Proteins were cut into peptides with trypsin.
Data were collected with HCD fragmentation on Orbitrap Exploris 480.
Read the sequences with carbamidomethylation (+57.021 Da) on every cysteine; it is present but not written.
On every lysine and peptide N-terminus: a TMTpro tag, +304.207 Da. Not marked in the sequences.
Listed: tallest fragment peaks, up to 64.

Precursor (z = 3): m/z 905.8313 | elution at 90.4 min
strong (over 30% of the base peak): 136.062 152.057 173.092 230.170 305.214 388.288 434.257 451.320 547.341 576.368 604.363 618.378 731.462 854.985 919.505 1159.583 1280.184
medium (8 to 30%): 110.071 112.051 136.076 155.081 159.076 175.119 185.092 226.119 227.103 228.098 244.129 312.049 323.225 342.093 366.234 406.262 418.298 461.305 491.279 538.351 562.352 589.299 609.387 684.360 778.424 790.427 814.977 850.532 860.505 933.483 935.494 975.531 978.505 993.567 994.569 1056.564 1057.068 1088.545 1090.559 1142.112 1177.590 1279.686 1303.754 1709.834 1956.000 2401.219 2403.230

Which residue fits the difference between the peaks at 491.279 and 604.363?
With a residue mass of 113.084, leucine or isoleucine (L/I) matches the gap of 113.084.

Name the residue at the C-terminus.
Lysine, i.e. K.

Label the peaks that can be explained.
451.320 = y1, 538.351 = y2, 609.387 = y3, 850.532 = y5, 1303.754 = y9, 1056.564 = y16++, 434.257 = b1, 491.279 = b2, 604.363 = b3, 1088.545 = b7, 1159.583 = b8, 933.483 = b14++, 406.262 = a1, 576.368 = a3, 305.214 = intact tag, 1057.068 = y16++ isotope

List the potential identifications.
EGLPEEEAPRPQLDLQASK [high, 99%]

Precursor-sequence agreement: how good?
-0.6 ppm, based on a calculated m/z of 905.8318.

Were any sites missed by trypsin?
No, none.

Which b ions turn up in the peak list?
b1, b2, b3, b7, b8 and b14.